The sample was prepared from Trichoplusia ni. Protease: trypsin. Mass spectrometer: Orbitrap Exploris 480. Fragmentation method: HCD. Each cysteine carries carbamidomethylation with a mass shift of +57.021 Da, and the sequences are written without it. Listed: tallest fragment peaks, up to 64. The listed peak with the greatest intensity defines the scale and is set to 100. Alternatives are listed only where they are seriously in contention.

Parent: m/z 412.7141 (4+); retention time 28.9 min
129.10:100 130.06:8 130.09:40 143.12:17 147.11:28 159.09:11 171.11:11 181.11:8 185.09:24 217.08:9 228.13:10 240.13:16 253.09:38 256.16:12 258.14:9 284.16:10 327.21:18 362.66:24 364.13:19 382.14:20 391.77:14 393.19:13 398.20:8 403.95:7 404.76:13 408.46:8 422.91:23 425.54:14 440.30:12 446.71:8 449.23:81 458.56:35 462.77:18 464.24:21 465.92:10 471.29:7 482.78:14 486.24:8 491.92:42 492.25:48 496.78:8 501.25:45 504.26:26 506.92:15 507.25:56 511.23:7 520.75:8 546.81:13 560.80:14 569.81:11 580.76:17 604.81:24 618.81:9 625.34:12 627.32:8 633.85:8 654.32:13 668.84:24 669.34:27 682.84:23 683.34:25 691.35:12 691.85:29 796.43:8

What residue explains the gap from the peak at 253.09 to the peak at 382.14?
Here the gap is 129.05, a match for glutamate (E) with its residue mass of 129.04.

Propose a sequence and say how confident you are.
1. HDEWRPAERPVQK, high

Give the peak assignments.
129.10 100 y1-18
130.06 8 unknown
130.09 40 y1-17
143.12 17 unknown
147.11 28 y1
159.09 11 Imm-W
171.11 11 unknown
181.11 8 unknown
185.09 24 unknown
217.08 9 unknown
228.13 10 unknown
240.13 16 unknown
253.09 38 b2
256.16 12 unknown
258.14 9 y2-17
284.16 10 unknown
327.21 18 unknown
362.66 24 b5^2+
364.13 19 b3-18
382.14 20 b3
391.77 14 unknown
393.19 13 b9^3+
398.20 8 unknown
403.95 7 unknown
404.76 13 unknown
408.46 8 precursor-17^4+
422.91 23 y10^3+
425.54 14 b10^3+
440.30 12 unknown
446.71 8 b7^2+
449.23 81 unknown
458.56 35 b11^3+
462.77 18 y8^2+
464.24 21 unknown
465.92 10 y11^3+
471.29 7 y4
482.78 14 unknown
486.24 8 unknown
491.92 42 unknown
492.25 48 unknown
496.78 8 unknown
501.25 45 b12^3+
504.26 26 y12^3+
506.92 15 unknown
507.25 56 unknown
511.23 7 b8^2+
520.75 8 unknown
546.81 13 unknown
560.80 14 unknown
569.81 11 unknown
580.76 17 b9-17^2+
604.81 24 unknown
618.81 9 unknown
625.34 12 unknown
627.32 8 unknown
633.85 8 y10^2+
654.32 13 unknown
668.84 24 unknown
669.34 27 unknown
682.84 23 unknown
683.34 25 unknown
691.35 12 unknown
691.85 29 unknown
796.43 8 unknown

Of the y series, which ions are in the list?
y1, y4, y8, y10, y11 and y12.

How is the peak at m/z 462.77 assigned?
The ion y8^2+ accounts for m/z 462.77: the last 8 residues (PAERPVQK), charge 2+.

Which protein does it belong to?
Titin isoform X1 (LOC113495447, A0A7E5VNR1), residues 2148 to 2160.

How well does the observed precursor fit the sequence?
Theoretical m/z = 412.7142, thus error = -0.3 ppm.